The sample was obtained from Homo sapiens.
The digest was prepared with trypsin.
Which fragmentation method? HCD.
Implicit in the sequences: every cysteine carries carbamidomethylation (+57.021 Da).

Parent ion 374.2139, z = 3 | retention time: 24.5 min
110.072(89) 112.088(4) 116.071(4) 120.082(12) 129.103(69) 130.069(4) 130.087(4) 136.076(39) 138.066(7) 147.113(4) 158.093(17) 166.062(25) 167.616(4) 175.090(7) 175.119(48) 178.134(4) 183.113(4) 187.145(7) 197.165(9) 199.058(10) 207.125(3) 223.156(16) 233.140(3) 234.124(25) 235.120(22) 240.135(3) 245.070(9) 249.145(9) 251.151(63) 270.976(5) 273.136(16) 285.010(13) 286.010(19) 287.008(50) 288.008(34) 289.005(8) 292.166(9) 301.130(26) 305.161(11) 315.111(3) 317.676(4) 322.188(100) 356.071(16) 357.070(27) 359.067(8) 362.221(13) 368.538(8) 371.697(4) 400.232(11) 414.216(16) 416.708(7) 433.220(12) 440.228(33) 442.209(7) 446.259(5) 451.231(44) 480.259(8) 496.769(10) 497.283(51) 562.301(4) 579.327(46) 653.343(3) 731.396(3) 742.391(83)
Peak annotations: y1 +R at 175.119, y2 +F at 322.188, y3 +E at 451.231, y4 +K at 579.327, y5 +Y at 742.391, y5++ at 371.697, y6++ +H at 440.228, y7++ +L at 496.769, b6++ at 400.232, y1-NH3 at 158.093, y2-NH3 at 305.161, y3-H2O at 433.220, y4-NH3 at 562.301, b3-NH3 at 362.221, precursor-NH3+++ at 368.538, internal LH-CO at 223.156, internal LH at 251.151, internal HY-CO at 273.136, internal YK at 292.166, internal HY at 301.130, internal LHY at 414.216, immonium H at 110.072, immonium R-NH3 at 112.088, immonium F at 120.082, immonium Y at 136.076
Top hit: KLHYKEFR 0.99
Precursor error: +0.9 ppm | Explained intensity: 59% | Backbone bonds with an ion: 7 of 7 | Source protein: Calcium uptake protein 2, mitochondrial (MICU2, Q8IYU8) | Residues: 246-253 | Measured neutral mass: 1119.620 Da | Residues whose order the peaks leave open: none